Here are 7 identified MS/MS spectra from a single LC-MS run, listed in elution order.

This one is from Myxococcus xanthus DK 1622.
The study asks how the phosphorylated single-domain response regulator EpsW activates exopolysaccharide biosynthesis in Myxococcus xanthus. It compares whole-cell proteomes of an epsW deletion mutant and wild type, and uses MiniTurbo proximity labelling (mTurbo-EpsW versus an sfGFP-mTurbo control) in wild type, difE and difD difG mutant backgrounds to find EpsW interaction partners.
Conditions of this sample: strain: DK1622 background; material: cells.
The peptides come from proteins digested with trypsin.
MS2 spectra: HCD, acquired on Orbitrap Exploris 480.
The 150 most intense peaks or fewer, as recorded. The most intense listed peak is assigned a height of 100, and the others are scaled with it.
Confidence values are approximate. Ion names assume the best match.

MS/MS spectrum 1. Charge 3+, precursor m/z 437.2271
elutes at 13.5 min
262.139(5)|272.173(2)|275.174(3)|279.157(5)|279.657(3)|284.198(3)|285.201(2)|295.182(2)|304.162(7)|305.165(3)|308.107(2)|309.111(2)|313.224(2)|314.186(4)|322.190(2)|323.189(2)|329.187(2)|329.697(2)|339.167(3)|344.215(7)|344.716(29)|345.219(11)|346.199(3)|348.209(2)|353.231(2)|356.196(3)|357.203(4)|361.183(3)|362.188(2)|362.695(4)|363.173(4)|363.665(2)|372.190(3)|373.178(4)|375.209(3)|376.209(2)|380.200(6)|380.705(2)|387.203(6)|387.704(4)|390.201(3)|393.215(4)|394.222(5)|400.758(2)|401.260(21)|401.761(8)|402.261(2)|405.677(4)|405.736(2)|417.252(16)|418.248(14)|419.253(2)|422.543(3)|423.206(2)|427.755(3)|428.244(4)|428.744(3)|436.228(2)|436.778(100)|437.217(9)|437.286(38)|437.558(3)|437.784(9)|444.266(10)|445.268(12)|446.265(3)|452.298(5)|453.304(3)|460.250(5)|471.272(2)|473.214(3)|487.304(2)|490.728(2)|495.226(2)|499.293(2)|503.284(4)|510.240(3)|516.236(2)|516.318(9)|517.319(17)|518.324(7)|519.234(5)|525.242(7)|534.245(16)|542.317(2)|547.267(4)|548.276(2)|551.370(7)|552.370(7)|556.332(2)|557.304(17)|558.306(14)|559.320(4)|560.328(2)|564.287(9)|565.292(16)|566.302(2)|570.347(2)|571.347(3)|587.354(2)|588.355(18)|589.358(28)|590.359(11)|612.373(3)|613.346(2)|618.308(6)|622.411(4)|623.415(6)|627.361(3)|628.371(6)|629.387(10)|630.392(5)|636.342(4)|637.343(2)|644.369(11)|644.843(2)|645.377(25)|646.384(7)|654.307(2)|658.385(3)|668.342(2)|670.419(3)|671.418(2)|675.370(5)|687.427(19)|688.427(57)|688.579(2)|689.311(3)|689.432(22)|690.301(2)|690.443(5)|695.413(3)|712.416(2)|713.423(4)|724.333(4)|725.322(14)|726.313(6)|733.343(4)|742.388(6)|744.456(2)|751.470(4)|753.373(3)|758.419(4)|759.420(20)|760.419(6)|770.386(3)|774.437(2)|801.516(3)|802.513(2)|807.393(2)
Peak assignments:
262.139 y2
313.224 b3
372.190 y3-H2O
373.178 y3-NH3
390.201 y3
503.284 y4
559.320 b5-H2O
560.328 b5-H2O M+1
618.308 y5
733.343 y6
807.393 b7
Candidate peptides:
#1 LKATYDDLQDK (confidence 0.90)
PTMs: none
Monoisotopic mass: 1308.6561 Da
Mass error: +2.5 ppm
Intensity explained: 4%
Protein match: Chemotaxis MotB protein (MXAN_7037, Q1CWS3)
Organism: Myxococcus xanthus
Looks chimeric with: RPVVVAQPVEGR/3 at m/z 436.26, with b3 353.231, y3 361.183, b4 452.298, y4 460.250, b5 551.370, y5 557.304

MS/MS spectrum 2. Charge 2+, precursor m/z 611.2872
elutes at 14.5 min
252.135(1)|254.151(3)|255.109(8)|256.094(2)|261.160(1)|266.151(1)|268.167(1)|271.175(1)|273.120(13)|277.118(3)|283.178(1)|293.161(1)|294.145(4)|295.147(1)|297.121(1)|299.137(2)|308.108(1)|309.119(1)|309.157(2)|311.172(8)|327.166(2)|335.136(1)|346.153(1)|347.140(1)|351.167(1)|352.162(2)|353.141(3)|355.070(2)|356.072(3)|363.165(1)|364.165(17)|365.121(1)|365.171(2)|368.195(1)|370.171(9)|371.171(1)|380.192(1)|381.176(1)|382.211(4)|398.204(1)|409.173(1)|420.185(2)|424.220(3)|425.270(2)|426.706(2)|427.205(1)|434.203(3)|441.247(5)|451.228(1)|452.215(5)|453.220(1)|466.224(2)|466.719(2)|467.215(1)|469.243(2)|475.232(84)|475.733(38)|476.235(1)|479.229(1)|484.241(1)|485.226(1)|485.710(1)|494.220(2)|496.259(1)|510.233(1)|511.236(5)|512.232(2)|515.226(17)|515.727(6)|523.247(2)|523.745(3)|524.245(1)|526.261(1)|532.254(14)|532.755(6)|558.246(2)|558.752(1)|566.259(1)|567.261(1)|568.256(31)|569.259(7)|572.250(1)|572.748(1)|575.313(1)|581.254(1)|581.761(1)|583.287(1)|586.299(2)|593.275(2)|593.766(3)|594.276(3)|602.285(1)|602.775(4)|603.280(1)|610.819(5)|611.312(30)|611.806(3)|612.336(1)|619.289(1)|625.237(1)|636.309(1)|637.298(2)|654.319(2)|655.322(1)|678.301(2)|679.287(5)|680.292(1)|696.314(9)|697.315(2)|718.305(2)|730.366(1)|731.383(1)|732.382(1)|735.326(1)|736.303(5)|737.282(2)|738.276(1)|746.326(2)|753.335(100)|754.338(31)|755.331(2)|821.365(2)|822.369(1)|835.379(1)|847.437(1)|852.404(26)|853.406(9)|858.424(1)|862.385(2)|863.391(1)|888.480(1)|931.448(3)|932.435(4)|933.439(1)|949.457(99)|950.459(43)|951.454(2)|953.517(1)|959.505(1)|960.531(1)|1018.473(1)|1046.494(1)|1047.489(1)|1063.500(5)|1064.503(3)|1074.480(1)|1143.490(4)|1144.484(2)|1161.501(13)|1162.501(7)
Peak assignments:
254.151 int(PVG)
255.109 b3-H2O
256.094 b3-NH3
273.120 b3
299.137 int(SNP)
308.108 int(FC[+57.0215])
311.172 int(NPV)
346.153 y3-H2O
347.140 y3-NH3
352.162 b4-H2O
364.165 y3
365.171 y3 M+1
368.195 int(NPVG)
370.171 b4
371.171 b4 M+1
382.211 int(PVGQ)
398.204 int(SNPV)
426.706 y8++
427.205 y8++ M+1
441.247 a5
451.228 b5-H2O
452.215 b5-NH3
453.220 b5-NH3 M+1
466.719 y9-NH3++
469.243 b5
475.232 y9++
475.733 y9++ M+1
476.235 y9++ M+2
511.236 y4
523.745 y10-NH3++
524.245 y10-NH3++ M+1
526.261 b6
532.254 y10++
532.755 y10++ M+1
567.261 y11-NH3++
568.256 y5
569.259 y5 M+1
586.299 int(PVGQGF)
602.285 parent-H2O++
602.775 parent-NH3++
603.280 parent-NH3++ M+1
636.309 b7-H2O
637.298 b7-NH3
654.319 b7
655.322 b7 M+1
679.287 y6-NH3
680.292 y6-NH3 M+1
696.314 y6
697.315 y6 M+1
736.303 y7-NH3
753.335 y7
754.338 y7 M+1
835.379 y8-NH3
852.404 y8
853.406 y8 M+1
932.435 y9-NH3
933.439 y9-NH3 M+1
949.457 y9
950.459 y9 M+1
951.454 y9 M+2
1063.500 y10
1064.503 y10 M+1
Candidate peptides:
#1 ASNPVGQGFC[+57.0215]GK (confidence 0.99)
PTMs: carbamidomethylation on C10
Monoisotopic mass: 1220.5608 Da
Mass error: -0.8 ppm
Intensity explained: 76%
Protein match: DUF2169 domain-containing protein (MXAN_2096, Q1DAJ9)
Organism: Myxococcus xanthus

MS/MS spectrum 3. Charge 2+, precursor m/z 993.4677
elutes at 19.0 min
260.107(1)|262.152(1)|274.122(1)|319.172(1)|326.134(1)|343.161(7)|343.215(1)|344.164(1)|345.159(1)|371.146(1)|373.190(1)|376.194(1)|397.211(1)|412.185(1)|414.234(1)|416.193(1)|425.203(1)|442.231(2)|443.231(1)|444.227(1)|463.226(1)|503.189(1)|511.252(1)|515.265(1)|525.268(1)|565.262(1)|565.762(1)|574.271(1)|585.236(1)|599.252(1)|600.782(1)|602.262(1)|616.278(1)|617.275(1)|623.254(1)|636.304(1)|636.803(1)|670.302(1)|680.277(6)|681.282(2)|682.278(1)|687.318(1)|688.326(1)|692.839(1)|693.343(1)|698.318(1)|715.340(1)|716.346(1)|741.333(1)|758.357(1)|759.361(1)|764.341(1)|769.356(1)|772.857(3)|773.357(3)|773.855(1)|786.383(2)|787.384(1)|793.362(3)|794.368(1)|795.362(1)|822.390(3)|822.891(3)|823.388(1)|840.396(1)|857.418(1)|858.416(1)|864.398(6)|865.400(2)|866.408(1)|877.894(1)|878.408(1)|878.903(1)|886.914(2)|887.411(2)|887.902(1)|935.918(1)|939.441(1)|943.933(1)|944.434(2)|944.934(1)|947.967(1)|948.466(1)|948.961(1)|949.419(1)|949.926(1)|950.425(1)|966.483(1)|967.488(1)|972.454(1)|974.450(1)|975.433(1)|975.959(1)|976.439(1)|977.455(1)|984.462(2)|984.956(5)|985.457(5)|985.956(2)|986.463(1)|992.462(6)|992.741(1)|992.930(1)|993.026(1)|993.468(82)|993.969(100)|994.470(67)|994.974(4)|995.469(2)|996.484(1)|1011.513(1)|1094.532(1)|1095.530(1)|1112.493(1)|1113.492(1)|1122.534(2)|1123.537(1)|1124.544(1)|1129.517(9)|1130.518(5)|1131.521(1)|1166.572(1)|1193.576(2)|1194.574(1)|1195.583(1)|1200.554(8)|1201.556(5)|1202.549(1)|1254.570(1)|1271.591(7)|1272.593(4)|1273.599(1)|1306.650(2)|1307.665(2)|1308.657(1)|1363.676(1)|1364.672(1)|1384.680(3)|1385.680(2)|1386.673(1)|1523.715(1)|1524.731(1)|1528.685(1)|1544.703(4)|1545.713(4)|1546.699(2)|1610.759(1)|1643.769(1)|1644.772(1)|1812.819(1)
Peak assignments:
260.107 int(VC[+57.0215])
262.152 y2
274.122 int(C[+57.0215]L)
319.172 y3
326.134 b3-NH3
343.161 b3
344.164 b3 M+1
345.159 int(C[+57.0215]LA)
373.190 int(VC[+57.0215]L)
376.194 y4
414.234 a4
416.193 int(C[+57.0215]LAA)
425.203 b4-NH3
442.231 b4
443.231 b4 M+1
444.227 int(VC[+57.0215]LA)
463.226 y5
503.189 int(NEVC[+57.0215])
565.262 y11++
565.762 y11++ M+1
585.236 b5-NH3
600.782 y12++
602.262 b5
623.254 y6
636.304 y13++
636.803 y13++ M+1
680.277 y7
681.282 y7 M+1
692.839 y14++
693.343 y14++ M+1
698.318 b6-NH3
715.340 b6
716.346 b6 M+1
764.341 y15-NH3++
769.356 b7-NH3
772.857 y15++
773.357 y15++ M+1
773.855 y15++ M+2
786.383 b7
787.384 b7 M+1
793.362 y8
794.368 y8 M+1
822.390 y16++
822.891 y16++ M+1
823.388 y16++ M+2
840.396 b8-NH3
857.418 b8
858.416 b8 M+1
864.398 y9
865.400 y9 M+1
866.408 y9 M+2
878.408 y17-NH3++
878.903 y17-NH3++ M+1
886.914 y17++
887.411 y17++ M+1
943.933 y18++
944.434 y18++ M+1
944.934 y18++ M+2
974.450 y10-H2O
975.433 y10-NH3
976.439 y10-NH3 M+1
984.462 parent-H2O++
984.956 parent-NH3++
985.457 parent-NH3++ M+1
985.956 parent-NH3++ M+2
986.463 parent-NH3++ M+3
993.468 parent++
993.969 parent++ M+1
994.470 parent++ M+2
994.974 parent++ M+3
1112.493 y11-NH3
1113.492 y11-NH3 M+1
1122.534 b10
1123.537 b10 M+1
1124.544 b10 M+2
1129.517 y11
1130.518 y11 M+1
1131.521 y11 M+2
1193.576 b11
1194.574 b11 M+1
1195.583 b11 M+2
1200.554 y12
1201.556 y12 M+1
1202.549 y12 M+2
1254.570 y13-NH3
1271.591 y13
1272.593 y13 M+1
1273.599 y13 M+2
1306.650 b12
1363.676 b13
1364.672 b13 M+1
1384.680 y14
1385.680 y14 M+1
1386.673 y14 M+2
1523.715 b14
1524.731 b14 M+1
1544.703 y15
1545.713 y15 M+1
1610.759 b15
1643.769 y16
1644.772 y16 M+1
Candidate peptides:
#1 VNEVC[+57.0215]LAAHQALGC[+57.0215]SGGSR (confidence 0.99)
PTMs: carbamidomethylation on C5 and carbamidomethylation on C14
Monoisotopic mass: 1984.9207 Da
Mass error: +0.1 ppm
Intensity explained: 92%
Protein match: D-alanine--D-alanine ligase (ddl, Q1D0T3)
Organism: Myxococcus xanthus

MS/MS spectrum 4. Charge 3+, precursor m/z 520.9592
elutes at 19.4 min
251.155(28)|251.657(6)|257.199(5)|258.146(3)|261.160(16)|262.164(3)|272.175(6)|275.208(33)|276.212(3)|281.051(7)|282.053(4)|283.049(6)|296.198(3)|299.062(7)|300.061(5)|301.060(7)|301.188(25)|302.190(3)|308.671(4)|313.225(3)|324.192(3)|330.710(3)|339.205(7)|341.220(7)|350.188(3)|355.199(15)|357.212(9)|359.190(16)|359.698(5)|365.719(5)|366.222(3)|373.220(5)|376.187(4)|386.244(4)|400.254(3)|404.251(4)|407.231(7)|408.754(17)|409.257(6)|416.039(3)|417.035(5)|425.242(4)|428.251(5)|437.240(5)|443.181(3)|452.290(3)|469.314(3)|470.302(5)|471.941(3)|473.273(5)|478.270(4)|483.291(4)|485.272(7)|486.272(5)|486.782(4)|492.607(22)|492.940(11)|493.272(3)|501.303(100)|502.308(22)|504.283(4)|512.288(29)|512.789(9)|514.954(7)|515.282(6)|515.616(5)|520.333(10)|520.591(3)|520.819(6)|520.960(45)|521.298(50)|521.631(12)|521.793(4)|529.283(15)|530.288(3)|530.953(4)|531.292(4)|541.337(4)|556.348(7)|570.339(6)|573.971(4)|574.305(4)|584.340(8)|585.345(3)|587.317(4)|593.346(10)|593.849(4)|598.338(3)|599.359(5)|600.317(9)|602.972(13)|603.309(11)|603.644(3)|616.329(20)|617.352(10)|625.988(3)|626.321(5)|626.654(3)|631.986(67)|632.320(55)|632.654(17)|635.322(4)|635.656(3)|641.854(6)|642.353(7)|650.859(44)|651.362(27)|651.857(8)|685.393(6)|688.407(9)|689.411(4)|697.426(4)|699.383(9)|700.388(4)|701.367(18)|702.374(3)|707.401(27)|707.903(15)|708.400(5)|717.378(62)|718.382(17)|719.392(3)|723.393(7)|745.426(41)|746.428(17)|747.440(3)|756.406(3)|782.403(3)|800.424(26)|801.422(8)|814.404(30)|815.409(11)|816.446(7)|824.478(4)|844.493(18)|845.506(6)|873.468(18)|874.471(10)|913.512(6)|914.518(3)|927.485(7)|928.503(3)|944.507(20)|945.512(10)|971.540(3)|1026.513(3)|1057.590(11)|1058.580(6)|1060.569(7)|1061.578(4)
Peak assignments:
251.155 y4++
251.657 y4++ M+1
257.199 y2-H2O
258.146 int(EK)
261.160 b2
262.164 b2 M+1
275.208 y2
276.212 y2 M+1
308.671 y5++
313.225 int(KLA)
350.188 y6-H2O++
355.199 int(PEK)
357.212 int(LDK)
359.190 y6++
373.220 b7++
376.187 b3
386.244 y3-H2O
404.251 y3
428.251 int(DKLA)
437.240 y8++
443.181 int(TDPE)
473.273 b9++
483.291 y4-H2O
501.303 y4
502.308 y4 M+1
504.283 b4
514.954 parent-H2O+++
515.282 parent-NH3+++
515.616 parent-NH3+++ M+1
520.960 parent+++
521.298 parent+++ M+1
521.631 parent+++ M+2
584.340 y11-H2O++
593.346 y11++
593.849 y11++ M+1
599.359 b5-H2O
616.329 y5
635.322 b12-NH3++
641.854 y12-H2O++
642.353 y12-H2O++ M+1
650.859 y12++
651.362 y12++ M+1
688.407 b6
689.411 b6 M+1
707.401 y13++
707.903 y13++ M+1
708.400 y13++ M+2
717.378 y6
718.382 y6 M+1
745.426 b7
746.428 b7 M+1
816.446 y7
844.493 b8
873.468 y8
874.471 y8 M+1
927.485 y9-NH3
944.507 y9
945.512 y9 M+1
1057.590 y10
1060.569 b10
1061.578 b10 M+1
Candidate peptides:
#1 FLDKLAGVTDPEKK (confidence 0.99)
PTMs: none
Monoisotopic mass: 1559.8559 Da
Mass error: -0.1 ppm
Intensity explained: 55%
Protein match: GMP synthase [glutamine-hydrolyzing] (guaA, Q1D5W6)
Organism: Myxococcus xanthus
Looks chimeric with: QLVTAPMPGK/2 at m/z 521.29, with y3 301.188, b3 341.220, y5 529.283, y6 600.317, y7 701.367, y9 913.512

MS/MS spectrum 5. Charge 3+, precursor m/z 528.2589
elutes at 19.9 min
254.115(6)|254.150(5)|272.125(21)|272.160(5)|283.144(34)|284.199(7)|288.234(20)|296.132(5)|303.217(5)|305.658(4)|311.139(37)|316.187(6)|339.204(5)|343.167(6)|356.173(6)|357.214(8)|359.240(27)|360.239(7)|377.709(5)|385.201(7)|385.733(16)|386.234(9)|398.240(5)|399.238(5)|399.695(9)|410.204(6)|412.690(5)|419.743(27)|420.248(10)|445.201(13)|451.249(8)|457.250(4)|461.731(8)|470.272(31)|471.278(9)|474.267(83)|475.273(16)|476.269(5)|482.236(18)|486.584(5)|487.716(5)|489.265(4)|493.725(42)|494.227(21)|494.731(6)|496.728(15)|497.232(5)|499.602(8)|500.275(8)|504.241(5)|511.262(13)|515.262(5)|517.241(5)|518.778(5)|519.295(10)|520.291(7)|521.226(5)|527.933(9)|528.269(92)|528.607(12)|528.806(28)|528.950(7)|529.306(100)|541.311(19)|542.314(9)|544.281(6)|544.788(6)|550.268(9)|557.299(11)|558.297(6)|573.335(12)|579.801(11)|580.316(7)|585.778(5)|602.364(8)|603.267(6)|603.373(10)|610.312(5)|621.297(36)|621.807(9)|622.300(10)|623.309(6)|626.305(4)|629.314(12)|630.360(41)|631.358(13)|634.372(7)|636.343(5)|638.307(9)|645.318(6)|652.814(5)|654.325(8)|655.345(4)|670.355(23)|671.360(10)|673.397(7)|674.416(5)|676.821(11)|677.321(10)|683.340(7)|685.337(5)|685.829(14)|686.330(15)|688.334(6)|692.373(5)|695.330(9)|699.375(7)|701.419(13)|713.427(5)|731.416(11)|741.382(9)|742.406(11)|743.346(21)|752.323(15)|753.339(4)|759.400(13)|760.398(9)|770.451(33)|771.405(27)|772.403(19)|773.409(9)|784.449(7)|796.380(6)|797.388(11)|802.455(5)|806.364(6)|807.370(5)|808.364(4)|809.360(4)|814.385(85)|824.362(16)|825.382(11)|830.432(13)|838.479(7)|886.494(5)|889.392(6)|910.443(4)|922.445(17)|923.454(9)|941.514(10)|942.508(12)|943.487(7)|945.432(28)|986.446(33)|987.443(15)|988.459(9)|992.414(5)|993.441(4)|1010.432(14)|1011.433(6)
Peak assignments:
359.240 y3
412.690 b8++
474.267 y4
475.273 y4 M+1
521.226 b5-H2O
573.335 y5
610.312 a6
630.360 y6
631.358 y6 M+1
638.307 b6
695.330 b7
741.382 y7-H2O
759.400 y7
760.398 y7 M+1
796.380 a8
806.364 b8-H2O
807.370 b8-H2O M+1
824.362 b8
992.414 b10-H2O
1010.432 b10
1011.433 b10 M+1
Candidate peptides:
#1 GWGHTVGEEGVDALR (confidence 0.99)
PTMs: none
Monoisotopic mass: 1581.7536 Da
Mass error: +0.8 ppm
Intensity explained: 16%
Protein match: Transporter (MXAN_6976, Q1CWY2)
Organism: Myxococcus xanthus
Looks chimeric with: SPQLAGEMPAELKGR/3 at m/z 528.61, with y5 602.364, y6 673.397, b7 683.340, y7 770.451

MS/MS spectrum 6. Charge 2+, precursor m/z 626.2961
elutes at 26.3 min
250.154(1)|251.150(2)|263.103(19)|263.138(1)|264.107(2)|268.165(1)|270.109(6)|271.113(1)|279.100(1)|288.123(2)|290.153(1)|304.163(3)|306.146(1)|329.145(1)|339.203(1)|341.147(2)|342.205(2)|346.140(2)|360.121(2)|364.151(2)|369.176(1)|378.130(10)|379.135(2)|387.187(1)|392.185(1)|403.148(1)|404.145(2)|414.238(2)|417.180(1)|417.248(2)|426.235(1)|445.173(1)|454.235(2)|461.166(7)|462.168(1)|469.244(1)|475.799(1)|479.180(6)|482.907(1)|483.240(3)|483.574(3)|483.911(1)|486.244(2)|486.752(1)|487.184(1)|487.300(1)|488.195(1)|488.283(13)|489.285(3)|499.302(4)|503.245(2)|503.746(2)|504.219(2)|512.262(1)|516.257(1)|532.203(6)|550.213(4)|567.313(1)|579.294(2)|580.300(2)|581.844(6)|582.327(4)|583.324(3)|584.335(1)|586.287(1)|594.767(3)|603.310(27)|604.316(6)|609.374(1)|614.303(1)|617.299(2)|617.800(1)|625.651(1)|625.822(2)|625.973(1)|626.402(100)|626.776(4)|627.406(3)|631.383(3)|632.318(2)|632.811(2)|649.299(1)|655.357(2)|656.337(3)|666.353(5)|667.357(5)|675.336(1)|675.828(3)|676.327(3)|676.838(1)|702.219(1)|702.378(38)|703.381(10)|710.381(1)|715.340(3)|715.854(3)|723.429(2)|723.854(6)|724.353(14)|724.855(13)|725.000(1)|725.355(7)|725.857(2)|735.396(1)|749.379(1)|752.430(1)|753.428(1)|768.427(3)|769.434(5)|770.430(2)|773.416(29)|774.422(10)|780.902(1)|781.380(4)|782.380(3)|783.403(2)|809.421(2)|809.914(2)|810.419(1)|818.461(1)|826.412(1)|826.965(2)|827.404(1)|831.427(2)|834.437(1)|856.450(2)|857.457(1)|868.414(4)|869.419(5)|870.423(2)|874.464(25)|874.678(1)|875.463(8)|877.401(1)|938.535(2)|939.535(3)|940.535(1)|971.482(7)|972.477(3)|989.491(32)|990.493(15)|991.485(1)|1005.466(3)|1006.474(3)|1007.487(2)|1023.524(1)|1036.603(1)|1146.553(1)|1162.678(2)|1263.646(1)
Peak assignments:
263.103 b2
264.107 b2 M+1
304.163 y2
346.140 int(FDT-H2O)
360.121 b3-H2O
364.151 int(FDT)
378.130 b3
379.135 b3 M+1
387.187 int(DTAV)
417.248 y3
461.166 b4-H2O
462.168 b4-H2O M+1
479.180 b4
486.244 y9-H2O++
488.283 y4
489.285 y4 M+1
532.203 b5-H2O
550.213 b5
586.287 y5-NH3
603.310 y5
604.316 y5 M+1
702.378 y6
703.381 y6 M+1
773.416 y7
774.422 y7 M+1
856.450 y8-H2O
857.457 y8-H2O M+1
874.464 y8
875.463 y8 M+1
971.482 y9-H2O
972.477 y9-H2O M+1
989.491 y9
990.493 y9 M+1
Candidate peptides:
#1 DFDTAVDALER (confidence 0.99)
PTMs: none
Monoisotopic mass: 1250.5779 Da
Mass error: -0.2 ppm
Intensity explained: 46%
Protein match: FHA domain/tetratricopeptide repeat protein (MXAN_5591, Q1D0U3)
Organism: Myxococcus xanthus
Looks chimeric with: LLDYIVPDKVHVIAAGR/3 at m/z 627.03, with b3 342.205, y5 487.300, y7 723.429, y11 1162.678

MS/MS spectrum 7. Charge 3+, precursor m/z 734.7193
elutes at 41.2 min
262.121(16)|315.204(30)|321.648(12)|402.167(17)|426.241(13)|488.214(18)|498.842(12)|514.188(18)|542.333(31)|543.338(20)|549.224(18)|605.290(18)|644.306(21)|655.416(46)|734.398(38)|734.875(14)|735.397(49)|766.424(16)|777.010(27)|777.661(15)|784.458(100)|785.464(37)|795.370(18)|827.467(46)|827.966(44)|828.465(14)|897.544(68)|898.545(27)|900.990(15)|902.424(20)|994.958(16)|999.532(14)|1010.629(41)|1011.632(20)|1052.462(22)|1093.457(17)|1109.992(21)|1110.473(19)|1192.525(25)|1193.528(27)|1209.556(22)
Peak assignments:
262.121 int(FGG)
315.204 y3
402.167 b4
426.241 y4-NH3
488.214 int(PFGGE)
542.333 y5
543.338 y5 M+1
655.416 y6
784.458 y7
785.464 y7 M+1
827.467 y16++
827.966 y16++ M+1
828.465 y16++ M+2
897.544 y8
898.545 y8 M+1
900.990 y17++
1010.629 y9
1011.632 y9 M+1
1093.457 b11
1192.525 b12
1193.528 b12 M+1
Candidate peptides:
#1 GSEQFPFGGEGVLIELVQAPK (confidence 0.90)
PTMs: none
Monoisotopic mass: 2201.1368 Da
Mass error: -0.3 ppm
Intensity explained: 62%
Protein match: VOC domain-containing protein (MXAN_3575, Q1D6F8)
Organism: Myxococcus xanthus